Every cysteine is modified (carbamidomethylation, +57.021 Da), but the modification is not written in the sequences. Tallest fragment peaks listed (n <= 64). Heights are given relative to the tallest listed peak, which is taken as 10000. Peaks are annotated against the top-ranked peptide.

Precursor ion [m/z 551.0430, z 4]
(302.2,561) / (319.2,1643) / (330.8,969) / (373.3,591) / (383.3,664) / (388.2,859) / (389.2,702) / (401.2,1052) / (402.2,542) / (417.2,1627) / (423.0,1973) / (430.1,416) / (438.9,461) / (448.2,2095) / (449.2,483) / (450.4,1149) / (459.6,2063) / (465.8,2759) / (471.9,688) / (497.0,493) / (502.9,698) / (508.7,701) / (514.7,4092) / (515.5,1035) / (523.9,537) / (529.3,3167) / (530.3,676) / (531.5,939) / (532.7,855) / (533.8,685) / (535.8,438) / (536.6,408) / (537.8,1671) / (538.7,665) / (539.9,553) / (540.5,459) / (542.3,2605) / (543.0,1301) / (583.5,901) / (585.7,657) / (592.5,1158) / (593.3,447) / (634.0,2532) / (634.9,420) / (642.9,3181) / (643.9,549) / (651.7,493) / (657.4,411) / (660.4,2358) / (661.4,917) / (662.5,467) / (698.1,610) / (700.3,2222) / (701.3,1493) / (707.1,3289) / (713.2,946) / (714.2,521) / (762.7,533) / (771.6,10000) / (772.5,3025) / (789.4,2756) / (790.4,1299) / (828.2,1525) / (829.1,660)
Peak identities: 319.2 is y3, 330.8 is y6^2, 448.2 is y4, 449.2 is y4 M+1, 459.6 is y8^2, 514.7 is b13^3, 583.5 is b10-18^2, 592.5 is b10^2, 634.0 is b11-18^2, 642.9 is b11^2, 660.4 is y6, 661.4 is y6 M+1, 707.1 is b12^2, 771.6 is b13^2, 789.4 is y7, 790.4 is y7 M+1, 828.2 is b14^2
Candidates:
1. AFDHRLIDQSTQEIVETAK 0.99
Modified residues: none; Molecular formula: C95H153N27O33; Precursor mass error: +13.8 ppm; Neutral mass: 2200.143 Da; Order not shown by the fragments: A1-S10, T17-K19

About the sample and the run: Sample conditions: organism: Azotobacter chroococcum; strain: NCIMB 8003; material: cells. Protease for the digest: trypsin. Acquired on Orbitrap Fusion with CID. Fragment masses are of low resolution, good to about 0.5 m/z.